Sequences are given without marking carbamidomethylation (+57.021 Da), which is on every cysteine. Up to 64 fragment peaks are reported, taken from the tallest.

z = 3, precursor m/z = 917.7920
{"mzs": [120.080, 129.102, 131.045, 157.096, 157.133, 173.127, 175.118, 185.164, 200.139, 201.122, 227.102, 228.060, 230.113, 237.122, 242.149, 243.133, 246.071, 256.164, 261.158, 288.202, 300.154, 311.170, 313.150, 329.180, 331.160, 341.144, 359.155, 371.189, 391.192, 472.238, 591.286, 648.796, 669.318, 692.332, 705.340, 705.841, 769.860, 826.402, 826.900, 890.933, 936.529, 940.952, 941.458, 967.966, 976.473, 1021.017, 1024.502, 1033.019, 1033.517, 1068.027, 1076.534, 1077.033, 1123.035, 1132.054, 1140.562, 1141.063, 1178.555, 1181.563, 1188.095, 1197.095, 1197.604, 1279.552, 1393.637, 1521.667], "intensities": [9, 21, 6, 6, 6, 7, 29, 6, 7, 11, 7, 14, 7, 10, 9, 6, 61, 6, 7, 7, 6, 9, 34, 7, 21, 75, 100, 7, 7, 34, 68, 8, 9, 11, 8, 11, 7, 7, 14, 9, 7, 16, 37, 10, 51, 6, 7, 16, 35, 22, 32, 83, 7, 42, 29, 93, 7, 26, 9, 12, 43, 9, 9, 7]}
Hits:
  (carb)-DSLIQSLATQLELDGFERGPFSER (99%)
Modifications: carbamylation on the N-terminus
Monoisotopic mass: 2750.3511 Da
Share of listed intensity explained: 67%
Cleavages seen: 15 of 23
Neutral mass: 2750.354 Da
Peak assignments: b(3) = 359.155, b(3)-H2O = 341.144, y(10) 2+ = 591.286, b(2) = 246.071, y(17) 2+ = 976.473, y(20)-NH3 2+ = 1132.054, y(18) 2+ M+1 = 1033.517, b(4) = 472.238, y(19) 2+ = 1076.534, y(1) = 175.118, y(20) 2+ = 1140.562, y(10) = 1181.563, y(19)-NH3 2+ = 1068.027, a(3) = 331.160, y(16) 2+ = 940.952, y(18) 2+ = 1033.019, b(2)-H2O = 228.060, y(14) 2+ M+1 = 826.900, y(21) 2+ = 1197.095, y(12) 2+ M+1 = 705.841, y(6) = 692.332, int(SL) = 201.122, y(17)-NH3 2+ = 967.966, y(11)-NH3 = 1279.552, int(IQ) = 242.149, y(21)-H2O 2+ = 1188.095, b(6)-H2O = 669.318, int(IQS-H2O) = 311.170, immonium F = 120.080, y(12) 2+ = 705.340, y(11) 2+ = 648.796, y(13) 2+ = 769.860, y(14) 2+ = 826.402, int(IQS) = 329.180, int(TQ) = 230.113, int(QLE) = 371.189, int(SL-CO) = 173.127, y(3) = 391.192, y(18)-NH3 2+ = 1024.502, a(1) = 131.045, int(LE) = 243.133

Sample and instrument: Species: Homo sapiens. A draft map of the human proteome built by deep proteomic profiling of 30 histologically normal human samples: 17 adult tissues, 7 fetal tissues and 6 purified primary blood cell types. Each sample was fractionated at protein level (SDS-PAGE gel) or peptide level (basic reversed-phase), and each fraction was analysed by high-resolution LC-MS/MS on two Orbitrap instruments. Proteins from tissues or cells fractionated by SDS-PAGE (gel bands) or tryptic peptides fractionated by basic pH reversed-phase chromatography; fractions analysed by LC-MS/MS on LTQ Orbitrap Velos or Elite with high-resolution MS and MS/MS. Conditions of this sample: clinical group: histologically normal; time: fetal; material: testis; extract: basic reversed-phase peptide fractionation; method: basic reversed-phase fractionation, LTQ Orbitrap Elite; fraction: 17. The protein sample was treated with trypsin for digestion. The fragmentation method was HCD.